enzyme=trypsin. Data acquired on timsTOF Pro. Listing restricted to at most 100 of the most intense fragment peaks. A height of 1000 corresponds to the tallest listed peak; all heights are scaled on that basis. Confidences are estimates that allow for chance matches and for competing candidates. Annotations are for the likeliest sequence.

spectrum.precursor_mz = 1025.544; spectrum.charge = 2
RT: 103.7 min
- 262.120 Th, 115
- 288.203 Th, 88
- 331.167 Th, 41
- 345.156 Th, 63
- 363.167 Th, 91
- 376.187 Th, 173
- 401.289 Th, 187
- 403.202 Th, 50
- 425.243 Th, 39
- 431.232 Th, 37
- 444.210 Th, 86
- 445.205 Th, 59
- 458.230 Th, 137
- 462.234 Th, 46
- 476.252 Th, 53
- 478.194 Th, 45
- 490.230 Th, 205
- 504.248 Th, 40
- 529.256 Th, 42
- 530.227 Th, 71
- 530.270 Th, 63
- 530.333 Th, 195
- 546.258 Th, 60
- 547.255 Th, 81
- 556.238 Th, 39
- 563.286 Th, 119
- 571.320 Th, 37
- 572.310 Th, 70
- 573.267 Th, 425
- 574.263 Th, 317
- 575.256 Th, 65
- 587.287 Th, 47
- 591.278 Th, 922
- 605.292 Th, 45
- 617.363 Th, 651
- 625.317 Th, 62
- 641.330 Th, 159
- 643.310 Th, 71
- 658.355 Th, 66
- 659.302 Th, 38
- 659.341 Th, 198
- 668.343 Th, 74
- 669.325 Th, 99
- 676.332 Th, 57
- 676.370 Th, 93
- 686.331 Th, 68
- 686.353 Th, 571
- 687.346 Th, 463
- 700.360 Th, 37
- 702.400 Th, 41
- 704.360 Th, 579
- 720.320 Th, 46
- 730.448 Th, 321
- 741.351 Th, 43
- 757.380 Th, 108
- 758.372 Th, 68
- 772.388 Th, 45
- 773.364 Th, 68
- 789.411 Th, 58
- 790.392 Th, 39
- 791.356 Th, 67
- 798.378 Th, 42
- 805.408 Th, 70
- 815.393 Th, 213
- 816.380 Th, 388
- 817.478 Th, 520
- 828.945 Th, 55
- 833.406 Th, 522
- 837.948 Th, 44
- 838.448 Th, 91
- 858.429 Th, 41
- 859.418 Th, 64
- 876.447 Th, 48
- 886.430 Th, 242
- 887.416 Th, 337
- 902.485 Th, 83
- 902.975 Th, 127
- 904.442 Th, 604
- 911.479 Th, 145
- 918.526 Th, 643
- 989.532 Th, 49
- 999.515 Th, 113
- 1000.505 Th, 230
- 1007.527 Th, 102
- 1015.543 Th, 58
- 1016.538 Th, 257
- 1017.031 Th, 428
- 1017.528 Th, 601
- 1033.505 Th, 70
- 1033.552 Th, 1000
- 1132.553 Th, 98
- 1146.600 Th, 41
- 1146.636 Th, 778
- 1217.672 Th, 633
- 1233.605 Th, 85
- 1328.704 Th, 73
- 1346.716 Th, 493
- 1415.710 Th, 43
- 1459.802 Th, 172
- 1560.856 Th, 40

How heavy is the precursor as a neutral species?
2049.073 Da; that is (m/z − 1.00728) times 2.

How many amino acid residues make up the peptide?
Peptide length = 18 residues.

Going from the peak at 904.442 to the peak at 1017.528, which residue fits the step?
The spacing comes out at 113.086. That corresponds to leucine or isoleucine (L/I), residue mass 113.084.

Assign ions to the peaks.
288.203 y2+ +LR
401.289 y3+ +L
530.333 y4+ +E
617.363 y5+ +S
730.448 y6+ +I
817.478 y7+ +S
918.526 y8+ +T
1033.552 y9+ +D
1146.636 y10+ +L
1217.672 y11+ +A
1346.716 y12+ +E
1459.802 y13+ +L
1560.856 y14+ +T
837.948 y15++ +N
911.479 y16++ +F
376.187 b3+ +DLF
490.230 b4+ +N
591.278 b5+ +T
704.360 b6+ +L
833.406 b7+ +E
904.442 b8+ +A
1017.528 b9+ +L
1132.553 b10+ +D
1233.605 b11+ +T
1015.543 y9-H2O+
1328.704 y12-H2O+
828.945 y15-H2O++
902.485 y16-H2O++
902.975 y16-NH3++
573.267 b5-H2O+
686.353 b6-H2O+
815.393 b7-H2O+
816.380 b7-NH3+
886.430 b8-H2O+
887.416 b8-NH3+
999.515 b9-H2O+
1000.505 b9-NH3+
1415.710 b13-H2O+
462.234 a4+
563.286 a5+
676.370 a6+
805.408 a7+
876.447 a8+
989.532 a9+
1016.538 precursor-H2O++
1017.031 precursor-NH3++
262.120 internal FN
345.156 internal FNT-H2O
363.167 internal FNT
476.252 internal LFNT

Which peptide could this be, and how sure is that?
DLFNTLEALDTSISELLR
Certainty: very high, 99%
Close rivals: none in contention

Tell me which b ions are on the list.
b3, b4, b5, b6, b7, b8, b9, b10 and b11.

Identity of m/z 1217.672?
It is y11+ at m/z 1217.672: the last 11 residues (ALDTSISELLR), charge 1+.